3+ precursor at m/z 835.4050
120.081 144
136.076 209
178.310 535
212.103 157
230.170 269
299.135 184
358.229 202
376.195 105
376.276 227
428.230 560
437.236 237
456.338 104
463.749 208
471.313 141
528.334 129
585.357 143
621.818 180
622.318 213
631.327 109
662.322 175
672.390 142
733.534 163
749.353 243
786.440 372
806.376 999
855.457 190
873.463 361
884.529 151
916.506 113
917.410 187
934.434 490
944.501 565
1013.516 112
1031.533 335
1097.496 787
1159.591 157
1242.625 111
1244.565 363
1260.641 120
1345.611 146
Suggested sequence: (tmt)-QLGGSNSASQTFYQGSGTQSNR (confidence 99%)
Modifications: a TMT 6/10/11-plex tag on the N-terminus; Theoretical neutral mass: 2503.1890 Da; Mass error: +1.6 ppm; Intensity explained: 67%; Backbone bonds with an ion: 16 of 21; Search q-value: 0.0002; Residues whose order the peaks leave open: N6-S7, G17-Q19, S20-R22
Assigned peaks: 120.081 (imm(F)) | 136.076 (imm(Y)) | 230.170 (intact tag) | 358.229 (b1) | 376.195 (y3) | 471.313 (b2) | 528.334 (b3) | 585.357 (b4) | 662.322 (y6) | 672.390 (b5) | 749.353 (y7) | 806.376 (y8) | 855.457 (b7-H2O) | 873.463 (b7) | 916.506 (a8) | 917.410 (y9-NH3) | 934.434 (y9) | 944.501 (b8) | 1013.516 (b9-H2O) | 1031.533 (b9) | 1097.496 (y10) | 1159.591 (b10) | 1242.625 (b11-H2O) | 1244.565 (y11) | 1260.641 (b11) | 1345.611 (y12)

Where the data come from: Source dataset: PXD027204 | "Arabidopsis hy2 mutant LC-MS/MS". Taxonomy: Arabidopsis thaliana. Conditions of this sample: strain: Col-4; material: seedlings; genotype: wild type; medium: half-strength Murashige and Skoog, 1% sucrose, agar; fraction: 5. Protein cleavage by trypsin. Instrument = Orbitrap Fusion Lumos; fragmentation = HCD.